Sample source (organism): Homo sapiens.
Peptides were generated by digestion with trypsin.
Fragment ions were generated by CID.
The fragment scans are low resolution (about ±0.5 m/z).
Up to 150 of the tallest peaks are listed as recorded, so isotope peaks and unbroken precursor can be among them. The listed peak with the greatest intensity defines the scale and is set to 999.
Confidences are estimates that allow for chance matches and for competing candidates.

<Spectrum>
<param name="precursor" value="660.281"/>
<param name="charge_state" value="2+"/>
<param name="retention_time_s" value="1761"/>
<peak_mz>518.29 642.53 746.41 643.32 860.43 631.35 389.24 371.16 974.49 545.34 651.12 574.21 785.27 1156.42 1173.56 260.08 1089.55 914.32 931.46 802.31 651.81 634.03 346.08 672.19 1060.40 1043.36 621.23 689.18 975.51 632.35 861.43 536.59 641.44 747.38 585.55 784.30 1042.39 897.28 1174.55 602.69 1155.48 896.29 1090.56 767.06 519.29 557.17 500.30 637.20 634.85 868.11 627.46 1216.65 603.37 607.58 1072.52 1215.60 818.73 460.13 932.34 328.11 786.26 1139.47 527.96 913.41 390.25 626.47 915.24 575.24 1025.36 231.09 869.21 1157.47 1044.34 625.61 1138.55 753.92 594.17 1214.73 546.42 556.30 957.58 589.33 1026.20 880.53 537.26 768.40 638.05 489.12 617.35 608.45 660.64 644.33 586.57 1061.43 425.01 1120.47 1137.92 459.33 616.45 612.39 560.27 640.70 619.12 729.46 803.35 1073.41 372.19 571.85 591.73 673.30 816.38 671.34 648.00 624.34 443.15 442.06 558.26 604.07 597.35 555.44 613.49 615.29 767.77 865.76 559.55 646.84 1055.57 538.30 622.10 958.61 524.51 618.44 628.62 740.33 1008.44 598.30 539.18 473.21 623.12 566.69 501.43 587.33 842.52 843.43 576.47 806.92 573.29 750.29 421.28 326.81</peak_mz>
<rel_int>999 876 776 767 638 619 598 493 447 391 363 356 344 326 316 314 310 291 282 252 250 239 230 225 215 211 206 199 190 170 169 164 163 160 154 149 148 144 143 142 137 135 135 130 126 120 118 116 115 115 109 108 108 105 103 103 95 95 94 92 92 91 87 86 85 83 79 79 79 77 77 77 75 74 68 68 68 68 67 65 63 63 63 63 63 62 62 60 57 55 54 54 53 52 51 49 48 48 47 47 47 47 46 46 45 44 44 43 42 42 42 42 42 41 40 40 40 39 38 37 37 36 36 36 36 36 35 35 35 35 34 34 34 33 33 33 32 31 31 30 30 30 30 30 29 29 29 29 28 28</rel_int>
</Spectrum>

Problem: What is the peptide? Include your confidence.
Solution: DDDNNDLEELK
Probability correct: 99%
Other contenders: none close

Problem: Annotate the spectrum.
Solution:
260.08	y2
389.24	y3
518.29	y4
631.35	y5
746.41	y6
860.43	y7
974.49	y8
1089.55	y9
545.34	y9^2
231.09	b2
346.08	b3
460.13	b4
574.21	b5
689.18	b6
802.31	b7
931.46	b8
1060.40	b9
1173.56	b10
500.30	y4-18
842.52	y7-18
1072.52	y9-17
328.11	b3-18
442.06	b4-18
443.15	b4-17
557.17	b5-17
672.19	b6-17
784.30	b7-18
785.27	b7-17
913.41	b8-18
914.32	b8-17
1042.39	b9-18
1043.36	b9-17
1155.48	b10-18
1156.42	b10-17
651.12	precursor-18^2
390.25	y3+i
501.43	y4-18+i
519.29	y4+i
558.26	b5-17+i
575.24	b5+i
632.35	y5+i
673.30	b6-17+i
747.38	y6+i
786.26	b7-17+i
803.35	b7+i
861.43	y7+i
915.24	b8-17+i
932.34	b8+i
975.51	y8+i
1044.34	b9-17+i
1061.43	b9+i
1073.41	y9-17+i
1090.56	y9+i
1157.47	b10-17+i
1174.55	b10+i